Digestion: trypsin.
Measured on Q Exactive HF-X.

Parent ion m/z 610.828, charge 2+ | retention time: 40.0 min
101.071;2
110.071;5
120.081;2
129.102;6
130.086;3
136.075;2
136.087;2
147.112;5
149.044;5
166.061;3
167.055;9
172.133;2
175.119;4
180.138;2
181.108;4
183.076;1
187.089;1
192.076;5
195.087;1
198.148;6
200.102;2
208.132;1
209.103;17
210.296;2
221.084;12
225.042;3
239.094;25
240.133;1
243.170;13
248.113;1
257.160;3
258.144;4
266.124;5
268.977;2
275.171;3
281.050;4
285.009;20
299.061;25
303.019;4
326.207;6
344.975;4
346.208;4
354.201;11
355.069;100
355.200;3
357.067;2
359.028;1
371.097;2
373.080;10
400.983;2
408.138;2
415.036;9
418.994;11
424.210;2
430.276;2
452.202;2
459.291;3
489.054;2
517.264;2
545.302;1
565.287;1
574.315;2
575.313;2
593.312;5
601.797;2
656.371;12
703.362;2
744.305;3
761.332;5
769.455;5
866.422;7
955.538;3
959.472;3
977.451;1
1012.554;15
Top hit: AHGWLPEALAR [99%]
Modifications: none | Explained intensity: 17% | Order taken from the database: P6-E7, A8-A10
Ions assigned: 110.071 = imm(H); 175.119 = y1; 181.108 = a2; 209.103 = b2; 248.113 = b3-H2O; 266.124 = b3; 424.210 = a4; 430.276 = y4; 452.202 = b4; 565.287 = b5; 575.313 = y10^2; 656.371 = y6; 769.455 = y7; 955.538 = y8; 1012.554 = y9